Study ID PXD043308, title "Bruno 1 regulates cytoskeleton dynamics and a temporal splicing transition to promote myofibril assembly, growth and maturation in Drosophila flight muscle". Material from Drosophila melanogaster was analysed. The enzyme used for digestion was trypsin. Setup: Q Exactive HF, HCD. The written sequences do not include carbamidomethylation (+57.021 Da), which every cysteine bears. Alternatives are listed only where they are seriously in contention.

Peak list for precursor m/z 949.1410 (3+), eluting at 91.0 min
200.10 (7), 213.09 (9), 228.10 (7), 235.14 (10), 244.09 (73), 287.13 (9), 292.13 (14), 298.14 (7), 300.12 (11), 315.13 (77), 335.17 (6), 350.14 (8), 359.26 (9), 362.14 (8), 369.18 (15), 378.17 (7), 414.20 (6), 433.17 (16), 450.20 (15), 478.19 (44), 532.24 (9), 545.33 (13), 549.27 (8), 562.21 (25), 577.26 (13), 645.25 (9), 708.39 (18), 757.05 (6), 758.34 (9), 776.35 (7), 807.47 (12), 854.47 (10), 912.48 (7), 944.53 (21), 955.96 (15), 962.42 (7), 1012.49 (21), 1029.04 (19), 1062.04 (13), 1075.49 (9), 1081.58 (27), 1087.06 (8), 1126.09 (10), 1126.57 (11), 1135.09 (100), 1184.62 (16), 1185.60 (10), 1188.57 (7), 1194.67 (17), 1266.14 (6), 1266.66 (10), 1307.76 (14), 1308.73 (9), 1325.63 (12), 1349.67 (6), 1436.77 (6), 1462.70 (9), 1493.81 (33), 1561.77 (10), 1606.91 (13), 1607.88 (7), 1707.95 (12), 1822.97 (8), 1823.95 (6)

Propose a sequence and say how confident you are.
DAGAYVPDSFDTLGELIHHVYGELVK
Assignment confidence: confident

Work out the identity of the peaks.
y3 359.26 | y5 545.33 | y6 708.39 | y7 807.47 | y8 944.53 | y9 1081.58 | y10 1194.67 | y11 1307.76 | y12 1436.77 | y13 1493.81 | y14 1606.91 | y15 1707.95 | y15(2+) 854.47 | y16 1822.97 | y18(2+) 1029.04 | y20(2+) 1135.09 | y21(2+) 1184.62 | y22(2+) 1266.14 | b3 244.09 | b4 315.13 | b5 478.19 | b6 577.26 | y20-H2O(2+) 1126.09 | y20-NH3(2+) 1126.57 | a4 287.13 | a5 450.20 | a6 549.27 | internal AGA 200.10 | internal PD 213.09 | internal GAY 292.13 | internal PDS 300.12 | internal DSF 350.14 | internal PDSFD 562.21

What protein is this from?
ATP-citrate synthase (Acly, Q7KN85), residues 793 to 818.